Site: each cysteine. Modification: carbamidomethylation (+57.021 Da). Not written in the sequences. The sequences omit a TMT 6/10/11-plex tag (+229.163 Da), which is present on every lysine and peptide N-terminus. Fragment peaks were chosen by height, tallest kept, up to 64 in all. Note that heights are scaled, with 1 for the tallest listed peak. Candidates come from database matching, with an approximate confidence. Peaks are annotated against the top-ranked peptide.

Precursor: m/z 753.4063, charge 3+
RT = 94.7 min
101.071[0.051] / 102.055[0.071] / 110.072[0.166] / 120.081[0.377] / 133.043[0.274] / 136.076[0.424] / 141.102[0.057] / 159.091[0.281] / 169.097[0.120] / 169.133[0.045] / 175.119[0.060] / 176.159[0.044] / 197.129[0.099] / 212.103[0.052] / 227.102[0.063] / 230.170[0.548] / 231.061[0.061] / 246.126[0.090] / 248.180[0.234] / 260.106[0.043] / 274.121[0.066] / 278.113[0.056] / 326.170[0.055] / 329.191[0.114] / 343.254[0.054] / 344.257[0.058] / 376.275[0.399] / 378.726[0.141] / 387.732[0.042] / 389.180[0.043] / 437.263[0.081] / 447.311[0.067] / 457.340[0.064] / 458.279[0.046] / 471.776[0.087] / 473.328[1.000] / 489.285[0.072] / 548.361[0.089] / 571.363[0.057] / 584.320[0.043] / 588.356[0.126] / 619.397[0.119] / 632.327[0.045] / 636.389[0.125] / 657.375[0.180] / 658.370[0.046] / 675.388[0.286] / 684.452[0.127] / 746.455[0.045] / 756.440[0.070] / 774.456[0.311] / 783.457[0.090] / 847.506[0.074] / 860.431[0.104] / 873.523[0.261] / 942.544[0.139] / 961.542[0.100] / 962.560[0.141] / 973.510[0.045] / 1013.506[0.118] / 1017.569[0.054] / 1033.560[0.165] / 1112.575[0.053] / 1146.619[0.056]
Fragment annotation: y(1) +K (376.275) | y(2) +P (473.328) | y(3) +Y (636.389) | y(4) +F (783.457) | y(6) +N[Deamidated]D (1013.506) | y(7) +V (1112.575) | b(3) +TGT (489.285) | b(4) +V (588.356) | b(5) +S (675.388) | b(6) +V (774.456) | b(7) +V (873.523) | b(8) +C (1033.560) | b(9) +L (1146.619) | b(5)-H2O (657.375) | b(6)-H2O (756.440) | a(6) (746.455) | int(N[Deamidated]D) (231.061) | int(CL-CO) (246.126) | int(VC) (260.106) | int(CL) (274.121) | imm F (120.081) | imm C(cam) (133.043) | imm Y (136.076) | whole tag (230.170)
Leading candidate: TGTVSVVCLVN[Deamidated]DFYPK
Match probability: 95%
Modifications: deamidation on N11; Share of listed intensity explained: 60%; Observed mass: 2257.197 Da; Stretches of unproven order: T1-T3, N11-D12

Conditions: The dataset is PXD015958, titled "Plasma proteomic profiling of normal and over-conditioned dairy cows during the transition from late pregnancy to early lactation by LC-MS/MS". Organism of origin: Bos taurus. The sample: strain: Holstein; material: blood plasma. Peptides were generated by digestion with trypsin. Spectra from Q Exactive Plus.